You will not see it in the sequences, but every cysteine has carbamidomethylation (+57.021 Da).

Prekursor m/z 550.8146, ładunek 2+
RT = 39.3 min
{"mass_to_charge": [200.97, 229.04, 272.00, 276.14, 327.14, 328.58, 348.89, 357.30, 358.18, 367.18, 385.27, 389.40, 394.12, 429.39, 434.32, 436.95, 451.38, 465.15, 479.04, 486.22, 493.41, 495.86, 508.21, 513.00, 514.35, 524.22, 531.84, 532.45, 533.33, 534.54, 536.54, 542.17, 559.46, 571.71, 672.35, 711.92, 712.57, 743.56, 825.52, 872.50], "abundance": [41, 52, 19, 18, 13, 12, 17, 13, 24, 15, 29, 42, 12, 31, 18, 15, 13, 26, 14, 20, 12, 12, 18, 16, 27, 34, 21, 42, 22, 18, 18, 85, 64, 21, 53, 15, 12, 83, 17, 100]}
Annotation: y2 = 276.14, y3 = 389.40, y5 = 559.46, y6 = 672.35, y7 = 743.56, y8 = 872.50, y8++ = 436.95, y9++ = 493.41, b2 = 229.04, b3 = 358.18, b4 = 429.39, b7 = 712.57, b8 = 825.52, b5-H2O = 524.22, a2 = 200.97
Rank 1: DLEALGLLEK
Match probability: 99%
Mods: none; Theoretical neutral mass: 1099.6125 Da; Precursor error: +2.0 ppm; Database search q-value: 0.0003; Protein: Valine--tRNA ligase (valS, A0ABY6HJ59); Species: Acetobacterium wieringae; Observed mass: 1099.615 Da; Order not fixed by the main ion series: G6-L7, E9-K10

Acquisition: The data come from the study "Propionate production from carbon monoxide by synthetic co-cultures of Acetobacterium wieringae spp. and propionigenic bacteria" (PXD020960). Species listed for the study: Acetobacterium wieringae and Anaerotignum neopropionicum DSM 3847. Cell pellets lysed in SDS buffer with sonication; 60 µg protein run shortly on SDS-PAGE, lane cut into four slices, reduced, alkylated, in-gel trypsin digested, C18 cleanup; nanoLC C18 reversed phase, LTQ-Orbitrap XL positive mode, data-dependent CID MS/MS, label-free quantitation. Experimental condition: strain: Acetobacterium wieringae strain JM + Anaerotignum neopropionicum DSM 3847; material: cell pellet; treatment: carbon monoxide with 20 mM acetate; medium: basal medium with 1 mM formate, 0.1 g/L yeast extract, 20 mM acetate, CO/N2/CO2 (50:30:20) headspace; time: day 4; extract: SDS lysate, in-gel trypsin digest; fraction: gel slice 1. Enzyme: trypsin. Precursors were fragmented using CID. The fragment scans are low resolution (about ±0.5 m/z).